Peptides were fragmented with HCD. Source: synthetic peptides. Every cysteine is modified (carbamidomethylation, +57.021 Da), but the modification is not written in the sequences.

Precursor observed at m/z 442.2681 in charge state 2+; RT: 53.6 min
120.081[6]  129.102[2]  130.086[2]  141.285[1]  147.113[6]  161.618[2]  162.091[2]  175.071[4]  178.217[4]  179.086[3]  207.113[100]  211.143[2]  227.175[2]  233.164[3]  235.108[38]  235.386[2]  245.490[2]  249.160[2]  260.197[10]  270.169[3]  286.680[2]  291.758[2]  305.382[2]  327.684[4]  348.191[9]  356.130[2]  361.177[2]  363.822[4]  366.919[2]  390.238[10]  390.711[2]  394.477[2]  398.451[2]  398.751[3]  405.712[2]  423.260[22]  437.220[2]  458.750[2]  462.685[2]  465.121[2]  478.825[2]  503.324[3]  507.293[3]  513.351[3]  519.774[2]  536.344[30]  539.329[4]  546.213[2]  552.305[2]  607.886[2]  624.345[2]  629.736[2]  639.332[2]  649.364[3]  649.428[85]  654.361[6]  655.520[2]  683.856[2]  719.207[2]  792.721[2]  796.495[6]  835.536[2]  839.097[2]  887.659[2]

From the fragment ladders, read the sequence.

Precursor neutral mass is 882.522 Da (m/z 442.2681, charge state 2+).

Reading from the C-terminal end, the y series starts at water plus a proton (19.018):
y1 147.113: +128.095 = K
y2 260.197: +113.084 = L/I
y3 423.260: +163.063 = Y
y4 536.344: +113.084 = L/I
y5 649.428: +113.084 = L/I
y6 796.495: +147.067 = F
Final y -> MH+: 87.03 = S

Series: b; read from: N-terminus; start: a proton (1.007):
b2 235.108: +234.101 = a gap (could be A + Y, or F + S, or H + P, in either order)
b3 348.191: +113.083 = L/I
b5 624.345: +276.154 = a gap (could be L/I + Y, in either order)
Difference between MH+ less water and the last b ion: 241.17 = a gap (could be K + L/I, in either order)

The matched peptide reads SFIIYLK and has a calculated mass of 882.521 Da. These steps cannot tell L from I.

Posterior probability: 99%
Matched peaks:
147.113 y1
260.197 y2
423.260 y3
536.344 y4
649.428 y5
796.495 y6
398.751 y6++
235.108 b2
348.191 b3
624.345 b5
129.102 y1-H2O
130.086 y1-NH3
390.238 y6-NH3++
207.113 a2
227.175 int II
503.324 int IIYL
120.081 imm. F